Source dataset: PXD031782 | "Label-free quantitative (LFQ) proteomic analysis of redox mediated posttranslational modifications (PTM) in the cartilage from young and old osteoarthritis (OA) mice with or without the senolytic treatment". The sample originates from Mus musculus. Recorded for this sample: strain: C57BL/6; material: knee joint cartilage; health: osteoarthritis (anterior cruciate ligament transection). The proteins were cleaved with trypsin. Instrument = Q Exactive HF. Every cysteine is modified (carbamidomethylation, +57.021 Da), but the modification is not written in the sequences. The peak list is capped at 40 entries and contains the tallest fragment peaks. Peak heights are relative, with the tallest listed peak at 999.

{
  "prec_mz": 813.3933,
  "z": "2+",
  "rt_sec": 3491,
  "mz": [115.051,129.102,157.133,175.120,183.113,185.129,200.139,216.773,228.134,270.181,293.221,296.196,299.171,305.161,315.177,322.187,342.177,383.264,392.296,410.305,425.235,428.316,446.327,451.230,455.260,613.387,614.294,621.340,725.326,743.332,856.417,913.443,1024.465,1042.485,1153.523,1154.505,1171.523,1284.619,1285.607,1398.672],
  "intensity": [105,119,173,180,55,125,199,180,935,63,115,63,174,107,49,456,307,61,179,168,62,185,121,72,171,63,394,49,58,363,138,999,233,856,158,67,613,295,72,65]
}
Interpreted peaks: y1 +R at 175.120, y2 +F at 322.187, y3 +E at 451.230, y4 +Y at 614.294, y5 +E at 743.332, y6 +I at 856.417, y7 +G at 913.443, y8 +E at 1042.485, y9 +E at 1171.523, y10 +L at 1284.619, y11 +N at 1398.672, b1 +(carb)-A at 115.051, b2 +L at 228.134, b3 +N at 342.177, b4 +L at 455.260, y2-17 at 305.161, y5-18 at 725.326, y8-18 at 1024.465, y9-18 at 1153.523, y9-17 at 1154.505, a2 at 200.139
Matches: {"(carb)-ALNLEEGIEYEFR": "90%"}
Chemical formula: C72H108N18O25
Matched intensity: 77%
Bonds covered: 12 of 12
Source protein: Titin (Ttn, A2ASS6)
Protein positions: 25273-25285
Organism: Mus musculus
Order taken from the database: none